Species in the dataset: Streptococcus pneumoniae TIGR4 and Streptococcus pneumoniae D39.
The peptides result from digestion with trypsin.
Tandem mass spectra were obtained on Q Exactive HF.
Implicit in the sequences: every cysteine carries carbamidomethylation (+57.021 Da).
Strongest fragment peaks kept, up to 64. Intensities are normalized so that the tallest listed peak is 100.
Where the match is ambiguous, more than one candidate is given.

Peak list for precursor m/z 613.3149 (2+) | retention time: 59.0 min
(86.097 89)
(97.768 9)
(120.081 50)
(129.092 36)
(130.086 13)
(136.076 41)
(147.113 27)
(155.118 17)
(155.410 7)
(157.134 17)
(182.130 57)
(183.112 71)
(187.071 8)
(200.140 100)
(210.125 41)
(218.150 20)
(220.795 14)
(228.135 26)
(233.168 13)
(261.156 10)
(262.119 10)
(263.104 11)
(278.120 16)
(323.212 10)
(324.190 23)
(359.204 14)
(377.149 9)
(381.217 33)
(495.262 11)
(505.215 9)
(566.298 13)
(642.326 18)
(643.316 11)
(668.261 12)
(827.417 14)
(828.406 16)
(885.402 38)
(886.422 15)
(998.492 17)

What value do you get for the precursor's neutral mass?
1224.615 Da, i.e. (m/z − 1.00728) × 2.

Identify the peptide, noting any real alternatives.
QVLGADFNYAK
Estimated probability: 0.99

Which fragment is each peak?
86.097 [imm(L/I)], 120.081 [imm(F)], 130.086 [y1-17], 136.076 [imm(Y)], 147.113 [y1], 187.071 [internal AD], 200.140 [a2], 210.125 [b2-18], 218.150 [y2], 228.135 [b2], 262.119 [internal FN], 263.104 [internal DF], 323.212 [b3-18], 324.190 [b3-17], 377.149 [internal DFN], 381.217 [y3], 495.262 [y4], 566.298 [b6-18], 642.326 [y5], 827.417 [b8-18], 885.402 [y8], 998.492 [y9]

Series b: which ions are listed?
b2.

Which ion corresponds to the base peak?
m/z 200.140 is a2: the first 2 residues (QV), charge 1+, minus CO.

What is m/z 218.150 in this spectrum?
That peak, m/z 218.150, is y2: the last 2 residues (AK), charge 1+.